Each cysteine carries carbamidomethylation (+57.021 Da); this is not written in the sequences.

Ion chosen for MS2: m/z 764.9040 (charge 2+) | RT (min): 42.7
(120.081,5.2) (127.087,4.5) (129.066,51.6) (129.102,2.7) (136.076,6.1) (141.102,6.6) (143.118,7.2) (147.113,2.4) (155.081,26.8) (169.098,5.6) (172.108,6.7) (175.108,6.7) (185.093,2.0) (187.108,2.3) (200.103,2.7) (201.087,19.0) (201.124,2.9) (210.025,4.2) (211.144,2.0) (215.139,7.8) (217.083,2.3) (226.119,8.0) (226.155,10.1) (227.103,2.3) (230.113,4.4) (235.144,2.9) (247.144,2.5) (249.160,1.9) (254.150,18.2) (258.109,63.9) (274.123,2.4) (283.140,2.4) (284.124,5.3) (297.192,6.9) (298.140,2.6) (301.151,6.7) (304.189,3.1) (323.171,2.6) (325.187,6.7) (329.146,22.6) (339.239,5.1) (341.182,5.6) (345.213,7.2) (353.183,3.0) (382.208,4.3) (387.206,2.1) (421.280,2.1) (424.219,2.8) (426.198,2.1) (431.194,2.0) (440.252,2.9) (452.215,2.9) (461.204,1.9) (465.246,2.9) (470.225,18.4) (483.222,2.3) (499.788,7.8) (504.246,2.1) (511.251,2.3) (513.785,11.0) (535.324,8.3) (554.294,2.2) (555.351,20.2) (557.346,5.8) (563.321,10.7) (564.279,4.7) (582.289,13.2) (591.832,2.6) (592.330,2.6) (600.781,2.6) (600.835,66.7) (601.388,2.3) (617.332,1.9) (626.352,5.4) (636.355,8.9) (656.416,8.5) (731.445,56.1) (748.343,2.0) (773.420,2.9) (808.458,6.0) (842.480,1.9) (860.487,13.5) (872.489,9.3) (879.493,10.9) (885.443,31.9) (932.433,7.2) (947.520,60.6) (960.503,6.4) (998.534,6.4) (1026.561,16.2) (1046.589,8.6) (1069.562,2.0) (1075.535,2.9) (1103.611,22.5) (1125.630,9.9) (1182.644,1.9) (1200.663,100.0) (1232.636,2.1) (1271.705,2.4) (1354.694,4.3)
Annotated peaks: 120.081 is imm F; 127.087 is internal PG-CO; 129.066 is b2; 141.102 is internal AP-CO; 155.081 is internal PG; 169.098 is internal AP; 175.108 is y2; 187.108 is internal VS; 201.087 is internal AE; 217.083 is internal SE; 226.119 is internal APG; 227.103 is internal EP; 230.113 is a3; 247.144 is internal FV; 254.150 is internal PGV; 258.109 is b3; 298.140 is internal EAP; 301.151 is a4; 325.187 is internal APGV; 329.146 is b4; 339.239 is internal PVK(+14.02); 341.182 is internal PGVS; 426.198 is b5; 470.225 is internal PGVSE; 483.222 is b6; 535.324 is y5; 554.294 is a7; 557.346 is internal PVK(+14.02)AF; 564.279 is b7-H2O; 582.289 is b7; 591.832 is y12-H2O++; 592.330 is y12-H2O++ isotope; 600.835 is y12++; 636.355 is y13++; 656.416 is internal PVK(+14.02)AFV; 731.445 is y7; 842.480 is y8-H2O; 860.487 is y8; 947.520 is y9; 1046.589 is y10; 1103.611 is y11; 1182.644 is y12-H2O; 1200.663 is y12; 1271.705 is y13; 1354.694 is b14
Best candidate: GAEAPGVSEPVK(+14.02)AFVG (confidence 0.85) / anything else (confidence 0.15)
Calculated mass: 1527.7933 Da
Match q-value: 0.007
Protein: Peroxiredoxin sll1621 (sll1621, P73728)
Organism: Synechocystis sp.

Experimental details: Origin (species): Synechocystis sp. PCC 6803 substr. GT-I. Bead-beating lysis in 8 M urea/TEAB, DTT/CAA reduction-alkylation, Lys-C then trypsin digestion, C18 Sep-Pak cleanup; nanoLC on 50 cm C18 column, 90 min gradient, Q Exactive HF data-dependent Top 8 acquisition. Conditions of this sample: strain: PCC 6803 substrain GT-I; material: cells; medium: BG-11; setting: turbidostat photobioreactor, artificial day-night light regime, 7% CO2. The protease here was trypsin. MS2 spectra: HCD, acquired on Q Exactive HF.